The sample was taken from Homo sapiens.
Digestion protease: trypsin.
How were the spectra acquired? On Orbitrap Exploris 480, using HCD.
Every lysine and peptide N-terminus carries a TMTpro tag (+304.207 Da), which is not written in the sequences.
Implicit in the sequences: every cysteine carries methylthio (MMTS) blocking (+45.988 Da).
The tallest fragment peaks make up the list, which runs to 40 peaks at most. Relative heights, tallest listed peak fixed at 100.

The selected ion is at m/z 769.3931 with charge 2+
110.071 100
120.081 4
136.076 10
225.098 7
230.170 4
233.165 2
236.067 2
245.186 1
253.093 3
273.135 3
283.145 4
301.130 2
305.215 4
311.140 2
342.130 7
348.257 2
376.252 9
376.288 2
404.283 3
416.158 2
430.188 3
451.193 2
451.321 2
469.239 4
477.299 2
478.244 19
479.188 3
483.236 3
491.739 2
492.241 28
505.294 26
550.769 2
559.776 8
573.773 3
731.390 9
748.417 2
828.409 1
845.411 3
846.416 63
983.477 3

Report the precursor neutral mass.
Neutral mass = 2 × (m/z − 1.00728) = 1536.772 Da.

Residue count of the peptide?
Residues: 10.

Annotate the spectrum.
245.19: y2, 376.25: b1, 505.29: b2, 731.39: b4, 846.42: b5, 983.48: b6, 492.24: b6 2+, 573.77: b7 2+, 828.41: b5-H2O, 483.24: b6-H2O 2+, 348.26: a1, 477.30: a2, 225.10: internal DH-CO, 253.09: internal DH, 273.14: internal HY-CO, 283.15: internal YF-CO, 301.13: internal HY, 311.14: internal YF, 342.13: internal PED, 416.16: internal DHY, 479.19: internal PEDH, 110.07: Imm-H, 120.08: Imm-F, 136.08: Imm-Y, 305.22: cleaved tag

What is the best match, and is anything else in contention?
AEPEDHYFLL, 0.99

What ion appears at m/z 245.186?
The signal at m/z 245.186 is annotated y2: the last 2 residues (LL), charge 1+.

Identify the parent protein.
Actin-related protein 3 (ACTR3, P61158), residues 103 to 112.